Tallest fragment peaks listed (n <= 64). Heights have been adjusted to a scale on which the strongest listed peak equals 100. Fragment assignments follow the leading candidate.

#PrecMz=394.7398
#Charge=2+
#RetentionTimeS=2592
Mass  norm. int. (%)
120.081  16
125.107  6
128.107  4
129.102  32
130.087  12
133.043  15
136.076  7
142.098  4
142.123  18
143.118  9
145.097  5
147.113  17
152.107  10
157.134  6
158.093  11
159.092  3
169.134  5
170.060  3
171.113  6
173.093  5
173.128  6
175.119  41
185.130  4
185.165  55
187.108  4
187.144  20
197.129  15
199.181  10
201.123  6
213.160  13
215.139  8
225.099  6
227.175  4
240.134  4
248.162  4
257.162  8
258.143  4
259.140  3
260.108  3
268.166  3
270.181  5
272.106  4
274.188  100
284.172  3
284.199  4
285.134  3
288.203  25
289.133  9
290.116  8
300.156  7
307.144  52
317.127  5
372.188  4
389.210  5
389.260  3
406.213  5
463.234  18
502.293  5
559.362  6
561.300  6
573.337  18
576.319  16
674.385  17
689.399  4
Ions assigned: 147.11 y1 | 307.14 y2 | 406.21 y3 | 463.23 y4 | 576.32 y5 | 689.40 y6 | 213.16 b2 | 129.10 y1-18 | 130.09 y1-17 | 289.13 y2-18 | 290.12 y2-17 | 185.17 a2 | 270.18 int. LGV | 284.20 int. LLG | 317.13 int. GVC[Carbamidomethyl] | 133.04 C(cam) immonium
First choice: VLLGVC[Carbamidomethyl]K [secure]
Mods: carbamidomethylation on C6
Formula: C35H65N9O9S
Precursor mass error: +3.1 ppm
Intensity explained: 36%
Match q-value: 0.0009
Protein match: SsrA-binding protein (smpB, Q73MP4)
Taxon: Treponema denticola
Observed mass: 787.465 Da
Order not fixed by the main ion series: none

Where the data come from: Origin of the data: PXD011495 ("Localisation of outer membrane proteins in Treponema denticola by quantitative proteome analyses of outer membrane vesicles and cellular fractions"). This sample is of Treponema denticola ATCC 35405 origin. Sample details: strain: ATCC 35405. Digestion was done with trypsin. For these measurements the instrument was Q Exactive and fragmentation was done by HCD.